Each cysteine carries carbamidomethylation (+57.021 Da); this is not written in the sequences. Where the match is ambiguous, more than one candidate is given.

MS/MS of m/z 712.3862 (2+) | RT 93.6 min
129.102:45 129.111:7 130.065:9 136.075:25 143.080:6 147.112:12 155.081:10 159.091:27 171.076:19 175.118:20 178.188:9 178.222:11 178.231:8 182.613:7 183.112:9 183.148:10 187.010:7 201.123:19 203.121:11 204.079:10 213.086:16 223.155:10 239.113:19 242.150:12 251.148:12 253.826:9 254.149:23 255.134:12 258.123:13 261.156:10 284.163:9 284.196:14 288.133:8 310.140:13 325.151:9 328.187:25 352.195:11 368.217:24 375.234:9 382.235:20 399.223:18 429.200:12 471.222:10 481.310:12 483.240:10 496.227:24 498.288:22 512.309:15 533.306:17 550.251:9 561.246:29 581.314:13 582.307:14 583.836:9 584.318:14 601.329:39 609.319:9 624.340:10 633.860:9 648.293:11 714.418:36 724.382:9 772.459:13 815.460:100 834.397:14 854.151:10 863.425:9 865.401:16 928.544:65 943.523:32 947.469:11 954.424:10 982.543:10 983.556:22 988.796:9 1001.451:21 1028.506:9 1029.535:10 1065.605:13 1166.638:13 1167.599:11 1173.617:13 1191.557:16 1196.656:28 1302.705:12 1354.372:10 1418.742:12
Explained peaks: 175.118 [y1 +R]; 375.234 [y3 +SL]; 601.329 [y5 +PE]; 714.418 [y6 +I]; 815.460 [y7 +T]; 928.544 [y8 +I]; 1065.605 [y9 +H]; 533.306 [y9^2]; 1166.638 [y10 +T]; 583.836 [y10^2]; 258.123 [b2 +AW]; 496.227 [b4 +TH]; 609.319 [b5 +I]; 399.223 [y7-H2O^2]; 581.314 [a5]; 352.195 [internal THI]; 159.091 [imm(W)]
Candidate peptides:
1. AWTHITIPESLR (almost certain, 99%)
Modifications: none
Precursor mass error: -2.9 ppm
Share of listed intensity explained: 31%
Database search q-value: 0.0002
Organism: Homo sapiens
Precursor neutral mass: 1422.758 Da
Termini: one end was not made by the enzyme
Residues whose order the peaks leave open: A1-W2, P8-E9, S10-L11

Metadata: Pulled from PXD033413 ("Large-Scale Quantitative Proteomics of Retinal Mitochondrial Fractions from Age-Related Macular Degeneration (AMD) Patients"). Biological source: Homo sapiens. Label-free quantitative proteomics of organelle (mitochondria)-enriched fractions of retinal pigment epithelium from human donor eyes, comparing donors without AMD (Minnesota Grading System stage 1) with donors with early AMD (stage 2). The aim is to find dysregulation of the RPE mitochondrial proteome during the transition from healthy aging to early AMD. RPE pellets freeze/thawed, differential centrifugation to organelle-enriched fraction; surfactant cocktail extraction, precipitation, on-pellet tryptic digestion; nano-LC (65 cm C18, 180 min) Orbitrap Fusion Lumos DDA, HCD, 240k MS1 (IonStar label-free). Experimental condition: material: retinal pigment epithelium, organelle-enriched fraction; clinical group: no AMD (Minnesota Grading System stage 1). Enzymatic digestion was performed using trypsin. The instrument was Orbitrap Fusion Lumos.